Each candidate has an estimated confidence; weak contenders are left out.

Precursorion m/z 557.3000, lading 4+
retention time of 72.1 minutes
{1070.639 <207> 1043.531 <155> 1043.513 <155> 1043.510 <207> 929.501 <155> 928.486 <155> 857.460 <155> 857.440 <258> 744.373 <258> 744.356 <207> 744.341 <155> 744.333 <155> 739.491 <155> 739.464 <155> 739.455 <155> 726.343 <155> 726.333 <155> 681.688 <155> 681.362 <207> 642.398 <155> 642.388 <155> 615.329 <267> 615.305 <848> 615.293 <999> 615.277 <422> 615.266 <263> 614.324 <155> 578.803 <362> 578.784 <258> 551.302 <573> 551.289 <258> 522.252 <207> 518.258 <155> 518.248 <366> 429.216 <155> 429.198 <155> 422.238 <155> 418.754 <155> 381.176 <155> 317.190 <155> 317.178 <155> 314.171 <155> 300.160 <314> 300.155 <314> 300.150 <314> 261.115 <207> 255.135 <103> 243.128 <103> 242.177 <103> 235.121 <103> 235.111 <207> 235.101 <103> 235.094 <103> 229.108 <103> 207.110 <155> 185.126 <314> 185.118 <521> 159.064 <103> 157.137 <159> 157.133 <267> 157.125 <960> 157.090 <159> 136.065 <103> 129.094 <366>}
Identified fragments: y3+ +M[+15.9949]SK = 381.176; y4+ +H = 518.248; y5+ +P = 615.293; y6+ +E = 744.333; y7++ +L = 429.216; y9++ +DA = 522.252; y10++ +L = 578.784; y13++ +PYA = 744.356; b2+ +AL = 185.126; b3+ +E = 314.171; b6+ +LKS = 642.388; b8++ +PP = 418.754; y5-CH4SO+ = 551.289; y6-H2O+ = 726.333; a2+ = 157.133; int. ALD = 300.155; int. DALE = 429.198
Hits:
1) ALELKSPPYALDALEPHM[+15.9949]SK | 99%
Formula: C100H160N24O31S
Calculated monoisotopic mass: 2225.1402 Da
Precursor error: +13.8 ppm
Backbone bonds with an ion: 12 of 19
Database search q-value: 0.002
Stretches of unproven order: A1-L2, L4-S6, Y9-A10, D12-A13, M18-K20

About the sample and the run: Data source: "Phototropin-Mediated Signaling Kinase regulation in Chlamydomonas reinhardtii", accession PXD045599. Source organism: Chlamydomonas reinhardtii. The proteins were cleaved with trypsin. The peptides were measured on TripleTOF 5600.